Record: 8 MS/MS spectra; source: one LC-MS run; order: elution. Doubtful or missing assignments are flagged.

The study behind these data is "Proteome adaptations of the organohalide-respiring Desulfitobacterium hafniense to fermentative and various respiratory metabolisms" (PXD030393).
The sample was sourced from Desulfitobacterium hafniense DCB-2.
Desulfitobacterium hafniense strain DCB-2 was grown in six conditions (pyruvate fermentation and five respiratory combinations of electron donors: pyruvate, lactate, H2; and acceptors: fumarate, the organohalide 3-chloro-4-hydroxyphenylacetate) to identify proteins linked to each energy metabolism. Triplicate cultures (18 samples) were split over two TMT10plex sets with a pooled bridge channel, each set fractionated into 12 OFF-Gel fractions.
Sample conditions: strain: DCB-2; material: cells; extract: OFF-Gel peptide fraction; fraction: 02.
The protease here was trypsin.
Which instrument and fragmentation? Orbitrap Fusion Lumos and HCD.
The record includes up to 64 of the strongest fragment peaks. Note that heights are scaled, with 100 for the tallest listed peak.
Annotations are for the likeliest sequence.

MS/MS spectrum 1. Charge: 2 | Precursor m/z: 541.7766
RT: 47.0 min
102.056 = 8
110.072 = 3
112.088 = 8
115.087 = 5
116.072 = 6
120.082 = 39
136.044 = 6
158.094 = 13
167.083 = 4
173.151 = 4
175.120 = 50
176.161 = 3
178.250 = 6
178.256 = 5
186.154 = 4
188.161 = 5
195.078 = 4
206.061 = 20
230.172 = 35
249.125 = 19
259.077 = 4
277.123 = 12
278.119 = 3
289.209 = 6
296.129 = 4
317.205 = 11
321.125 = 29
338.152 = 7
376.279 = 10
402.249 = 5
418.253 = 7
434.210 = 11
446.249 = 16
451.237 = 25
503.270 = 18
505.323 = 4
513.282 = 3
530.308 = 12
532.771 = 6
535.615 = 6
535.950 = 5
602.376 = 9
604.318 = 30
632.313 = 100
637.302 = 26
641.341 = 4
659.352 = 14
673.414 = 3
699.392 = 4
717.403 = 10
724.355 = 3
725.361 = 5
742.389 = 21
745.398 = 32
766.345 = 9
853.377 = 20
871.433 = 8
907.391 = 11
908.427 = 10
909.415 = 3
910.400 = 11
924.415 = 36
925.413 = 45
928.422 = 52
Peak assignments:
- y1, 175.120
- y2, 338.152
- y3, 451.237
- y5, 637.302
- y6, 766.345
- b1, 317.205
- b2, 446.249
- b3, 503.270
- b4, 632.313
- b5, 745.398
- b6, 908.427
- y1-NH3, 158.094
- y2-NH3, 321.125
- y3-NH3, 434.210
- a1, 289.209
- a2, 418.253
- a4, 604.318
- a5, 717.403
- precursor-H2O++, 532.771
- int(IM(diox)), 277.123
- imm(E), 102.056
- imm(R-NH3), 112.088
- whole tag, 230.172
Possible peptides:
1. (tmt)-SEGEIM(diox)R, probability 0.90
Modified residues: a TMT 6/10/11-plex tag on the N-terminus and dioxidation on M6
Precursor mass error: +10.1 ppm
Intensity explained: 52%
Protein's organism: Desulfitobacterium hafniense

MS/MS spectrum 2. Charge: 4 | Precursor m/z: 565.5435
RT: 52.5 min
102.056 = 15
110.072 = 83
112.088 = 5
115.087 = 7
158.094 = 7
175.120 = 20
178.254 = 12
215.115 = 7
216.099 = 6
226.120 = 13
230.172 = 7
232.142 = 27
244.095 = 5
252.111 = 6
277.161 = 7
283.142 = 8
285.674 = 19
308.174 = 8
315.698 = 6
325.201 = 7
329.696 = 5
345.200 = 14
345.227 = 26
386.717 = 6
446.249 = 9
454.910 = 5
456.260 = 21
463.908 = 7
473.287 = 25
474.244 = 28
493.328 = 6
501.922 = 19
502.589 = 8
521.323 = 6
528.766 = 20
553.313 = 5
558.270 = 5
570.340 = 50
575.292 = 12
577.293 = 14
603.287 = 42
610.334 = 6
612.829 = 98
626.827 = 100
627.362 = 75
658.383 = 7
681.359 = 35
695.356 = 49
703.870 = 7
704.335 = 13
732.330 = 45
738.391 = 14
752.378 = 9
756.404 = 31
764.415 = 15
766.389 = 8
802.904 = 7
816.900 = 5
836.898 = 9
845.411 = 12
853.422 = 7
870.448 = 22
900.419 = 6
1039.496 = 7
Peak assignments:
- y1, 175.120
- y2, 232.142
- y3, 345.227
- y4, 473.287
- y5, 570.340
- y5++, 285.674
- y6, 627.362
- y7, 756.404
- y8, 870.448
- y14++, 764.415
- b1, 345.200
- b2, 474.244
- b3, 603.287
- b4, 732.330
- b6, 900.419
- b7++, 528.766
- b8++, 577.293
- b9++, 626.827
- b10++, 695.356
- b10+++, 463.908
- b11++, 752.378
- b11+++, 501.922
- b12++, 816.900
- b13++, 845.411
- y1-NH3, 158.094
- y2-NH3, 215.115
- y4-NH3, 456.260
- y5-NH3, 553.313
- y5-NH3++, 277.161
- y6-NH3, 610.334
- y7-H2O, 738.391
- y8-NH3, 853.422
- b7-NH3, 1039.496
- b13-NH3++, 836.898
- a2, 446.249
- a3, 575.292
- a4, 704.335
- int(NE-CO), 216.099
- int(PQ), 226.120
- int(NE), 244.095
- int(HN), 252.111
- int(GPQ), 283.142
- int(PAR), 325.201
- int(PARPV), 521.323
- int(PARPVH), 658.383
- imm(E), 102.056
- imm(H), 110.072
- imm(R-NH3), 112.088
- whole tag, 230.172
Possible peptides:
1. (tmt)-DEEQ(deam)PARPVHNEGPQIGR, probability 0.99
Modified residues: a TMT 6/10/11-plex tag on the N-terminus and deamidation on Q4
Precursor mass error: +9.1 ppm
Intensity explained: 81%
Protein's organism: Desulfitobacterium hafniense

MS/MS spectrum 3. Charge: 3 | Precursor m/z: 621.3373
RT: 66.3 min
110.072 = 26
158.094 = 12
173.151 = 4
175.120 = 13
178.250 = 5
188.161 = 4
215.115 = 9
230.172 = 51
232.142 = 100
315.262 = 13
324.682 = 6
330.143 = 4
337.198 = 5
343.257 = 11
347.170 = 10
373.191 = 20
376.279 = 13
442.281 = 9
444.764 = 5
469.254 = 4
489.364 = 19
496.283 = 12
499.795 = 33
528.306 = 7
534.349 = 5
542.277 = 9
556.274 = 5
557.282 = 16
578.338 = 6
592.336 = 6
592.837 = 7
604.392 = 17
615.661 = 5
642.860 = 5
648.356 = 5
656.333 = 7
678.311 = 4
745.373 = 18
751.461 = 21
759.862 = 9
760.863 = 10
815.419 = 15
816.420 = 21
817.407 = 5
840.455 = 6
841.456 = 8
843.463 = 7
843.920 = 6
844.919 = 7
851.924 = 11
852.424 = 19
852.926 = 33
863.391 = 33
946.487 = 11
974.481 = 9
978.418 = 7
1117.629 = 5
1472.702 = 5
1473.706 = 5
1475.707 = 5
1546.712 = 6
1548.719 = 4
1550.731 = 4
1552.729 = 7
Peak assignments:
- y1, 376.279
- y2, 489.364
- y3, 604.392
- y4, 751.461
- y5++, 444.764
- y8, 1117.629
- b4, 745.373
- b4++, 373.191
- b7, 974.481
- b8++, 556.274
- a7, 946.487
- precursor-NH3+++, 615.661
- imm(H), 110.072
- whole tag, 230.172
Possible peptides:
1. (tmt)-RDEN(deam)GTAHFDLK(tmt), probability 0.98
Modified residues: a TMT 6/10/11-plex tag on the N-terminus, deamidation on N4 and a TMT 6/10/11-plex tag on K12
Precursor mass error: +8.9 ppm
Intensity explained: 29%
Protein's organism: Desulfitobacterium hafniense

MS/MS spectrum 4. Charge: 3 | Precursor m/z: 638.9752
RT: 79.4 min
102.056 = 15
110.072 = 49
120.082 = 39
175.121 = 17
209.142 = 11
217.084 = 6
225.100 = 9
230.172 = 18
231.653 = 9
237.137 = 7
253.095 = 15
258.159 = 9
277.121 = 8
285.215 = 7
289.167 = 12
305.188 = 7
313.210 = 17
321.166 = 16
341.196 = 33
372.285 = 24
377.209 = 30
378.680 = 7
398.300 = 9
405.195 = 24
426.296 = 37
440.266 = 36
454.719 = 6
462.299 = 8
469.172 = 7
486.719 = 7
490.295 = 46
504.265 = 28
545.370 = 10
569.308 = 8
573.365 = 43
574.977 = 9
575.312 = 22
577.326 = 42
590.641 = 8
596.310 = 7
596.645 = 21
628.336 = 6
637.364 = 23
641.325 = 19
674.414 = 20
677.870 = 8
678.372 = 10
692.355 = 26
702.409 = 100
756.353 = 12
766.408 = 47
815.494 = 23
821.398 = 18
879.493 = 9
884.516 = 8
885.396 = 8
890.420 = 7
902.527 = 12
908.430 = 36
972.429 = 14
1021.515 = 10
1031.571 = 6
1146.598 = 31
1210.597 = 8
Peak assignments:
- y1, 175.121
- b1, 377.209
- b2, 490.295
- b3, 637.364
- b4, 766.408
- b5, 879.493
- b8, 1210.597
- b2-CH4SO, 426.296
- b3-CH4SO, 573.365
- b4-CH4SO, 702.409
- b5-CH4SO, 815.494
- b6-CH4SO, 902.527
- b7-CH4SO, 1031.571
- b8-CH4SO, 1146.598
- a2, 462.299
- int(SEDH), 469.172
- imm(E), 102.056
- imm(H), 110.072
- imm(F), 120.082
- whole tag, 230.172
Possible peptides:
1. (tmt)-M(ox)IFELSEDHVM(diox)MR, probability 0.45
2. (tmt)-M(ox)IFELSEDHVMM(diox)R, probability 0.40
The site of the modification is ambiguous.
Protein's organism: Desulfitobacterium hafniense

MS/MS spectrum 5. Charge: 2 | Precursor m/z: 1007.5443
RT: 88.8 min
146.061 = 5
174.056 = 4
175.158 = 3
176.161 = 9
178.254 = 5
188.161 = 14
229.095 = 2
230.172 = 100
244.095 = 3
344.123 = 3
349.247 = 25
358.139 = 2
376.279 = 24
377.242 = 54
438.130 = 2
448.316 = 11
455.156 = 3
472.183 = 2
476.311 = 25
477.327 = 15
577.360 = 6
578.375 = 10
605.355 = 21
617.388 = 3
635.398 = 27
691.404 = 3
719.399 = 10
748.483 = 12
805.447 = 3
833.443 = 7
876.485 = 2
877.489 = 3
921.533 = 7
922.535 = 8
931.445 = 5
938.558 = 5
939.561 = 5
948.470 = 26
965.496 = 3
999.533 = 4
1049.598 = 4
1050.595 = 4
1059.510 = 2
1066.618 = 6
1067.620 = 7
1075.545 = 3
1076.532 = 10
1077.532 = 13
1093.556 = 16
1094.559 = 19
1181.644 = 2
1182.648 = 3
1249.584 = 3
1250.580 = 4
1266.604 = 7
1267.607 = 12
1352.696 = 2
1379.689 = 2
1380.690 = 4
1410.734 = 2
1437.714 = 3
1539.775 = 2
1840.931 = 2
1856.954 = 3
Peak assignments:
- y1, 376.279
- y2, 477.327
- y3, 578.375
- y4, 635.398
- y5, 748.483
- y6, 938.558
- y7, 1066.618
- y8, 1181.644
- b1, 377.242
- b2, 476.311
- b3, 605.355
- b4, 719.399
- b5, 833.443
- b6, 948.470
- b7, 1076.532
- b8, 1266.604
- b9, 1379.689
- y4-H2O, 617.388
- y6-NH3, 921.533
- y7-NH3, 1049.598
- b6-NH3, 931.445
- b7-NH3, 1059.510
- b8-NH3, 1249.584
- a1, 349.247
- a2, 448.316
- a3, 577.360
- a4, 691.404
- a5, 805.447
- int(NN), 229.095
- int(EN), 244.095
- int(NND), 344.123
- int(ENN), 358.139
- int(NNDQ), 472.183
- whole tag, 230.172
- y6-NH3 iso1, 922.535
- y6 iso1, 939.561
- y7-NH3 iso1, 1050.595
- y7 iso1, 1067.620
- b7 iso1, 1077.532
- b8-NH3 iso1, 1250.580
Possible peptides:
1. (tmt)-FVENNDQW(kyn)LGTTK(tmt), probability 0.90
Modified residues: a TMT 6/10/11-plex tag on the N-terminus, oxidation to kynurenine on W8 and a TMT 6/10/11-plex tag on K13
Precursor mass error: +8.3 ppm
Intensity explained: 80%
Protein's organism: Desulfitobacterium hafniense

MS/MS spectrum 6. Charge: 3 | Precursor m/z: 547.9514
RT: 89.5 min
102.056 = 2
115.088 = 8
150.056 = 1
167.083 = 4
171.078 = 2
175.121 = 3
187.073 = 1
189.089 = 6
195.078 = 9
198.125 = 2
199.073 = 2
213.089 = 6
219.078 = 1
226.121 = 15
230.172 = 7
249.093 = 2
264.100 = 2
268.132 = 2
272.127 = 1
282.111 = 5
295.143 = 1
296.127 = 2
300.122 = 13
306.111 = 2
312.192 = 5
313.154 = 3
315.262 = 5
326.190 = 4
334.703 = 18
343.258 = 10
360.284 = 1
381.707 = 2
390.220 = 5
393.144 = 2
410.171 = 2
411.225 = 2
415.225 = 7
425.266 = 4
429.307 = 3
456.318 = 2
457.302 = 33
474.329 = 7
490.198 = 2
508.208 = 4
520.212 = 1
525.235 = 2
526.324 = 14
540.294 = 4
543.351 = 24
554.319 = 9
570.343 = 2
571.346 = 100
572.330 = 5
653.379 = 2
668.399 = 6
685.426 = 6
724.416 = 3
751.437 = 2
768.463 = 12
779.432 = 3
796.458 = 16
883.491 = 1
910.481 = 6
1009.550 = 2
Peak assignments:
- y1, 175.121
- y3, 425.266
- y4, 540.294
- y5, 653.379
- y6, 724.416
- y8, 910.481
- y9, 1009.550
- b2, 249.093
- b5, 520.212
- imm(E), 102.056
Possible peptides:
1. M(ox)TVGDIVGEAIDIHR, probability 0.90
Modified residues: oxidation on M1
Precursor mass error: +8.0 ppm
Intensity explained: 7%
Protein's organism: Desulfitobacterium hafniense

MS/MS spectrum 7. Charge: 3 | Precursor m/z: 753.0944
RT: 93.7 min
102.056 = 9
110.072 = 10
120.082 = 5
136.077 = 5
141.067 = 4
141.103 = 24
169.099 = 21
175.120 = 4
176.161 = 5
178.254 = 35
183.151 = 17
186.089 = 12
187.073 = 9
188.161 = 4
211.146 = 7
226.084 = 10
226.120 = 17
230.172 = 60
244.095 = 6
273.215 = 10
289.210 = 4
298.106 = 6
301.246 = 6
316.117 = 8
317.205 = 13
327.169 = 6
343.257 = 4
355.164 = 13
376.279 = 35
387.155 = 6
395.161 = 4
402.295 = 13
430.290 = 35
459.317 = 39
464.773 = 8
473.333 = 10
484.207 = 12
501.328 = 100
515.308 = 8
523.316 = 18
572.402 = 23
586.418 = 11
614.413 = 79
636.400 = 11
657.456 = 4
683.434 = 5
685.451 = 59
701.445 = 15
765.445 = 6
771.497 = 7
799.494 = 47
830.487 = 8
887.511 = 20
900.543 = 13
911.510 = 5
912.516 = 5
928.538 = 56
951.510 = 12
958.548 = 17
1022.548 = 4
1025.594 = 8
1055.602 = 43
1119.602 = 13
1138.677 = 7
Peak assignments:
- y1, 376.279
- y2, 523.316
- y3, 636.400
- y4, 765.445
- y6, 951.510
- y7, 1022.548
- y8, 1119.602
- b1, 317.205
- b2, 430.290
- b3, 501.328
- b4, 614.413
- b5, 685.451
- b6, 799.494
- b7, 928.538
- b8, 1025.594
- b9, 1138.677
- y2-CH4SO, 459.317
- y3-CH4SO, 572.402
- y4-CH4SO, 701.445
- y5-CH4SO, 830.487
- y6-CH4SO, 887.511
- y7-CH4SO, 958.548
- y8-CH4SO, 1055.602
- b7-NH3, 911.510
- a1, 289.210
- a2, 402.295
- a3, 473.333
- a4, 586.418
- a5, 657.456
- a6, 771.497
- a7, 900.543
- int(PA-CO), 141.103
- int(PA), 169.099
- int(PL-CO), 183.151
- int(AN), 186.089
- int(GE), 187.073
- int(PL), 211.146
- int(NE-H2O), 226.084
- int(PAG), 226.120
- int(NE), 244.095
- int(GEE-H2O), 298.106
- int(GEE), 316.117
- int(PAGE), 355.164
- int(AGEE), 387.155
- int(PAGEE), 484.207
- imm(E), 102.056
- whole tag, 230.172
- b7-NH3 iso1, 912.516
Possible peptides:
1. (tmt)-SIAIANEPLPAGEEIM(ox)K(tmt), probability 0.99
Modified residues: a TMT 6/10/11-plex tag on the N-terminus, oxidation on M16 and a TMT 6/10/11-plex tag on K17
Precursor mass error: +7.6 ppm
Intensity explained: 89%
Protein's organism: Desulfitobacterium hafniense

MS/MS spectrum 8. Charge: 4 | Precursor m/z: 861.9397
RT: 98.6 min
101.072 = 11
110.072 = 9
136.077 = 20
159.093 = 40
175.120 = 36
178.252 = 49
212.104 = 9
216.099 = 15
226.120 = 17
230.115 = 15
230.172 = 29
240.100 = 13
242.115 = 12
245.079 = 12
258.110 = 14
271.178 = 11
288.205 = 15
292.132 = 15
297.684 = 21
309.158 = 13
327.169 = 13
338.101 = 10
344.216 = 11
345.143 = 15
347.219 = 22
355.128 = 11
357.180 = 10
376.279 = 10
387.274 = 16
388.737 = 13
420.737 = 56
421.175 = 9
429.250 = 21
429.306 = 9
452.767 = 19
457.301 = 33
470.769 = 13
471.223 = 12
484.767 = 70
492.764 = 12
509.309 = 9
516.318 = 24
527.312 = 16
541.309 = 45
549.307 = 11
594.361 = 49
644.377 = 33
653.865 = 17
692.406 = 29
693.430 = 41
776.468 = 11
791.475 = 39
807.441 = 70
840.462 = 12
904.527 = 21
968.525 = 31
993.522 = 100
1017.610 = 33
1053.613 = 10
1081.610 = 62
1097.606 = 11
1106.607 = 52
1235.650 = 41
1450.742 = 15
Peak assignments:
- y1, 175.120
- y2, 288.205
- y3, 387.274
- y4, 516.318
- y5, 644.377
- y6, 807.441
- y7, 993.522
- y8, 1106.607
- y9, 1235.650
- y11, 1450.742
- b1, 344.216
- b2, 457.301
- b3, 594.361
- b3++, 297.684
- b4, 693.430
- b4++, 347.219
- b6++, 492.764
- b7, 1097.606
- b7++, 549.307
- y2-NH3, 271.178
- a2, 429.306
- int(QT-H2O), 212.104
- int(SQ), 216.099
- int(PQ), 226.120
- int(QT), 230.115
- int(QE-H2O), 240.100
- int(DE), 245.079
- int(QE), 258.110
- int(YQ), 292.132
- int(PQT-H2O), 309.158
- int(PQT), 327.169
- int(SQE), 345.143
- int(QEV), 357.180
- int(YQE), 421.175
- imm(Q), 101.072
- imm(H), 110.072
- imm(Y), 136.077
- imm(W), 159.093
- whole tag, 230.172
Possible peptides:
1. (tmt)-NLHVM(diox)QLPQTQQDEASQELWYQEVLR, probability 0.90
Modified residues: a TMT 6/10/11-plex tag on the N-terminus and dioxidation on M5
Precursor mass error: +9.1 ppm
Intensity explained: 59%
Protein's organism: Desulfitobacterium hafniense